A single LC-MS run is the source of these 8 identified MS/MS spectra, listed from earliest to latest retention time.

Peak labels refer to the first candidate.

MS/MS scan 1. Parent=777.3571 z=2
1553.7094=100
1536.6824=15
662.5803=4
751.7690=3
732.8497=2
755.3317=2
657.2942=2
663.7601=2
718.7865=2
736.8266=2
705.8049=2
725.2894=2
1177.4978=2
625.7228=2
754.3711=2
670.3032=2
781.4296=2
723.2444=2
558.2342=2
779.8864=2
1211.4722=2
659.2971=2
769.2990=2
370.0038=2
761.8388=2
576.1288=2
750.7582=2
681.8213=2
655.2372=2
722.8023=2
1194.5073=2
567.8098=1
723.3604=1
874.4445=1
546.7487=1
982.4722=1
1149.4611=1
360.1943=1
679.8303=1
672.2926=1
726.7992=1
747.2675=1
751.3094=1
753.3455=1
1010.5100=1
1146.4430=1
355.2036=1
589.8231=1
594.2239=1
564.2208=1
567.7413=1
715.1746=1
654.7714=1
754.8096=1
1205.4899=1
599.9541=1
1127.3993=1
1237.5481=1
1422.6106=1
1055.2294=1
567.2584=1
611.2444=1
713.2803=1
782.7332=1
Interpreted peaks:
y3 +GQR	360.1943
y8	874.4445
b6	751.3094
b10	1194.5073
b10-NH3	1177.4978
precursor	1553.7094
Top hit: C[Carbamidomethyl]REYAATQVDGQR
ID confidence: highly likely, 90%
Alternative assignments: none found
Modifications: carbamidomethylation on C1
Formula: C62H100N22O23S
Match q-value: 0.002
Protein: Isoleucine--tRNA ligase (ileS, Q8XA49)
Taxon: Escherichia coli

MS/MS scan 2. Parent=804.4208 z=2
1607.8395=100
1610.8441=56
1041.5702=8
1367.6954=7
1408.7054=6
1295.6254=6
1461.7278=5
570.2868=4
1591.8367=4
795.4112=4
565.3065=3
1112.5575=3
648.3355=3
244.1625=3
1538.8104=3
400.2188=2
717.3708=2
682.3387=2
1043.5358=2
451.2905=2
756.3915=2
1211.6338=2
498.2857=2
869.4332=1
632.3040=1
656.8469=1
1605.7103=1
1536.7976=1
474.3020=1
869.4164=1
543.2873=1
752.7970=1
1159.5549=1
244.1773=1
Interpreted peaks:
y8	1043.5358
y10 +HD	1295.6254
y11 +L	1408.7054
y12 +K	1536.7976
b5	565.3065
b10(2+)	632.3040
b12 +VV	1461.7278
precursor-H2O(2+)	795.4112
precursor	1607.8395
Top hit: AKLHDYYKDEVVK
ID confidence: highly likely, 90%
Alternative assignments: none found
Modifications: none
Formula: C74H114N18O22
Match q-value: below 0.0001
Protein: Large ribosomal subunit protein uL5 (rplE, P62401)
Taxon: Escherichia coli

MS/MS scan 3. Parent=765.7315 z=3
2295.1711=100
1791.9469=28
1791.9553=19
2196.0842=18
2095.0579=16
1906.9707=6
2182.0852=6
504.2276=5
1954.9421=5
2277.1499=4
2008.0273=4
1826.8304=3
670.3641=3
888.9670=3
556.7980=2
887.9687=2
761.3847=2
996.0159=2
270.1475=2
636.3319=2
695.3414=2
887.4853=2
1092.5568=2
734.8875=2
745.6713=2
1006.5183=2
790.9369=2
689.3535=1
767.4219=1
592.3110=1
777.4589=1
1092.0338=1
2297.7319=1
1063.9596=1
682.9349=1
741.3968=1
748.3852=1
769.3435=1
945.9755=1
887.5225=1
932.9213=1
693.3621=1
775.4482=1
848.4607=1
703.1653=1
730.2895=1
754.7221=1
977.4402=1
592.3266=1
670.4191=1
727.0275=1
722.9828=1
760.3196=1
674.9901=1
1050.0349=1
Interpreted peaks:
y9(2+)	556.7980
y11(2+) +NI	670.3641
y13(2+) +LQ	790.9369
y15 +PN	1791.9553
y16 +D	1906.9707
y17 +T	2008.0273
y18 +S	2095.0579
y19 +S	2182.0852
b5	504.2276
y15-H2O(2+)	887.4853
y15-NH3(2+)	887.9687
y17-NH3(2+)	996.0159
b3-H2O	270.1475
precursor	2295.1711
Top hit: LSSTDPNLQNIPVRNEEGRR
ID confidence: highly likely, 90%
Alternative assignments: none found
Modifications: none
Formula: C94H159N33O34
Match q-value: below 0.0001
Protein: DNA polymerase I (polA, P00582)
Taxon: Escherichia coli

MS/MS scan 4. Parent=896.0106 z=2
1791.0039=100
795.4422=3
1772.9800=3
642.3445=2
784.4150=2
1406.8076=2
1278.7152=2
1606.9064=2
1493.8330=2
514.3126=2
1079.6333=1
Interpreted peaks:
y7	795.4422
y12	1278.7152
y13 +K	1406.8076
y14 +S	1493.8330
y15 +L	1606.9064
b6	642.3445
b8 +AA	784.4150
precursor	1791.0039
Top hit: PSLSKEAALVHEALVAR
ID confidence: highly likely, 90%
Alternative assignments: none found
Modifications: none
Formula: C79H135N23O24
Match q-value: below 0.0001
Protein: GTP cyclohydrolase 1 (folE, P0A6T7)
Taxon: Escherichia coli

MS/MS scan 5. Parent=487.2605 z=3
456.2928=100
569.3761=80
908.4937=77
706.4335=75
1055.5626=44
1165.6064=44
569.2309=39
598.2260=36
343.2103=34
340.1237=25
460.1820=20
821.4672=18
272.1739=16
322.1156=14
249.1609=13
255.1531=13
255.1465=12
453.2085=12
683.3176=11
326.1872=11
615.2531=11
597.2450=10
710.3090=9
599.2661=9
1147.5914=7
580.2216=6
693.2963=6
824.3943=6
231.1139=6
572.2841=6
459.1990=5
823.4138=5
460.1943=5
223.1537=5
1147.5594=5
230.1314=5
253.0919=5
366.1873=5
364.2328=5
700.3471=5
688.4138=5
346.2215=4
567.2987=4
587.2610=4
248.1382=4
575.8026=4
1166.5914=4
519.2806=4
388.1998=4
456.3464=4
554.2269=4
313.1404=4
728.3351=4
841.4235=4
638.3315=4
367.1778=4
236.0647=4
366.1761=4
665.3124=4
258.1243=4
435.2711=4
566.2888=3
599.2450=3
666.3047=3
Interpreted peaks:
y2 +PR	272.1739
y3 +A	343.2103
y4 +I	456.2928
y5 +I	569.3761
y6 +H	706.4335
y7 +D	821.4672
y8 +S	908.4937
y9 +F	1055.5626
y2-NH3	255.1465
y3-NH3	326.1872
y9-H2O(2+)	519.2806
y10-H2O	1165.6064
y10-NH3	1166.5914
a2	249.1609
int. DH	253.0919
int. SDH-H2O	322.1156
int. SDH	340.1237
int. HII	364.2328
int. DHI	366.1761
int. HIIA	435.2711
int. SDHI	453.2085
Top hit: YIQFSDHIIAPR
ID confidence: almost certain, 99%
Alternative assignments: none found
Modifications: none
Formula: C68H102N18O18
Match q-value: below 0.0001
Protein: Metal-binding protein ZinT (zinT, P76344)
Taxon: Escherichia coli

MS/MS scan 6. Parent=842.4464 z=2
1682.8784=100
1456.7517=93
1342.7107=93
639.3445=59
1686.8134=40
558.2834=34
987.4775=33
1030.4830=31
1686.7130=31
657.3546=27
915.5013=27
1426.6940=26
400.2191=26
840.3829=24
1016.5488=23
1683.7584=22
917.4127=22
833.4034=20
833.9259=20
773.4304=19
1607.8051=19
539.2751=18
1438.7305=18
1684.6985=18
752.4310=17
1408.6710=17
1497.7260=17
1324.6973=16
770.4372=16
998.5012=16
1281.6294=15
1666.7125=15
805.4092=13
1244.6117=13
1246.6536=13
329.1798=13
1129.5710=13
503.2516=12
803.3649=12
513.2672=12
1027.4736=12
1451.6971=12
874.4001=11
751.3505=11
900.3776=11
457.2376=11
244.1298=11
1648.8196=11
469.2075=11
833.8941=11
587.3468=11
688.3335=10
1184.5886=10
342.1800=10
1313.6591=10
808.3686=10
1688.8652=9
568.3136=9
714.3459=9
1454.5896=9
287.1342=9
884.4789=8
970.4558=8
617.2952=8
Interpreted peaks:
y5	587.3468
y6 +W	773.4304
y8 +AA	915.5013
y9 +T	1016.5488
y12 +PTQ	1342.7107
y13 +N	1456.7517
b3 +NIN	342.1800
y12-H2O	1324.6973
y13-H2O	1438.7305
precursor-NH3(2+)	833.9259
int. TAA	244.1298
Top hit: NINPTQTAAWQALQK
ID confidence: highly likely, 90%
Alternative assignments: none found
Modifications: none
Formula: C74H118N22O23
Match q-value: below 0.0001
Protein: Glucose-6-phosphate isomerase (pgi, P0A6T2)
Taxon: Escherichia coli

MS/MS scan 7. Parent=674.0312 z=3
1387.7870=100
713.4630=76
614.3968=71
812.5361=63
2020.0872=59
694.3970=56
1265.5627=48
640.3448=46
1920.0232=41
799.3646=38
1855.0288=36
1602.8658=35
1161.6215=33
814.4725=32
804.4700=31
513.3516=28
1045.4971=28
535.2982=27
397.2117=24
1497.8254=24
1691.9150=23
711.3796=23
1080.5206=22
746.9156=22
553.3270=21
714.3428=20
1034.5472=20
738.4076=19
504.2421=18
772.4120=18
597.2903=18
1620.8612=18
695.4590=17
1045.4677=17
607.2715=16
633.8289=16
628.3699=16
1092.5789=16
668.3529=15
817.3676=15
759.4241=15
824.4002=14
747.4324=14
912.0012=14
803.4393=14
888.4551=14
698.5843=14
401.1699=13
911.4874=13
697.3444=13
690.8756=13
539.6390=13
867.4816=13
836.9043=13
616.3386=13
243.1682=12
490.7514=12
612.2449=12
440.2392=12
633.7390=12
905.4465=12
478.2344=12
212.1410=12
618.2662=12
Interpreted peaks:
y4	513.3516
y5 +T	614.3968
y6 +V	713.4630
y7 +V	812.5361
y12	1387.7870
y12(2+)	694.3970
y16(2+)	911.4874
y17(3+) +P	640.3448
b5	504.2421
b8 +EPS	817.3676
y6-H2O	695.4590
b8-H2O	799.3646
precursor-NH3(3+)	668.3529
Top hit: TPASFEPSIDYVVTKIPR
ID confidence: almost certain, 99%
Alternative assignments: none found
Modifications: none
Formula: C93H146N22O28
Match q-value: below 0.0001
Protein: Carbamoyl phosphate synthase large chain (carB, P63737)
Taxon: Escherichia coli

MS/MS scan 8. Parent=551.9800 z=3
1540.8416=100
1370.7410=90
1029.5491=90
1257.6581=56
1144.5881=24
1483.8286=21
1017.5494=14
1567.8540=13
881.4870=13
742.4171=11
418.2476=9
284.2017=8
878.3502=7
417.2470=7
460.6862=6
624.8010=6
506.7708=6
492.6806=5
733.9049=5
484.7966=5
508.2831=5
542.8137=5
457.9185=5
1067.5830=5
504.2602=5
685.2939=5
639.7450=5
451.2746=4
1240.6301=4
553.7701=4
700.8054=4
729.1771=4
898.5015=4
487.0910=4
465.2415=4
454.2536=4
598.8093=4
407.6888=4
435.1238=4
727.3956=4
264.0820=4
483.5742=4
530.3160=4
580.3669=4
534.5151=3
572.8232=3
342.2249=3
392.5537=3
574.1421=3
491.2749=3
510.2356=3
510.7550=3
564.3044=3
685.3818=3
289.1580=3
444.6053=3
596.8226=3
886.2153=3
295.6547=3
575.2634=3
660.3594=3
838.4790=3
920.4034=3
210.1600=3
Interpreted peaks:
y3 +IER	417.2470
y7	898.5015
y8 +M	1029.5491
y9 +D	1144.5881
y10 +L	1257.6581
y11 +L	1370.7410
y12 +L	1483.8286
y12(2+)	742.4171
y13 +G	1540.8416
b3 +IGL	284.2017
y7-NH3	881.4870
y8-NH3(2+)	506.7708
y10-NH3	1240.6301
y12-NH3(2+)	733.9049
Top hit: IGLLLDMPLRDIER
ID confidence: almost certain, 99%
Alternative assignments: none found
Modifications: none
Formula: C73H128N20O21S
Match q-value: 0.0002
Protein: DNA-directed RNA polymerase subunit beta' (rpoC, P0A8T8)
Taxon: Escherichia coli

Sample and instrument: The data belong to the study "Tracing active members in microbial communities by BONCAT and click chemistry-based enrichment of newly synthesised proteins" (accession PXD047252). Organisms in this study: Saccharomyces cerevisiae and Escherichia coli str. K-12 substr. W3110. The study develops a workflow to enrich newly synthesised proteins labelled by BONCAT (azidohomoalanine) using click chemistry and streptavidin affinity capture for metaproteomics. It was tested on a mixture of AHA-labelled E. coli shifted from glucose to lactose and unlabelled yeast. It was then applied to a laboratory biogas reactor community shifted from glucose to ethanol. Conditions of this sample: extract: newly synthesised protein eluate (amino acid-blocked streptavidin beads). Protease used: trypsin. Acquisition instrument: Bruker Daltonics timsTOF series.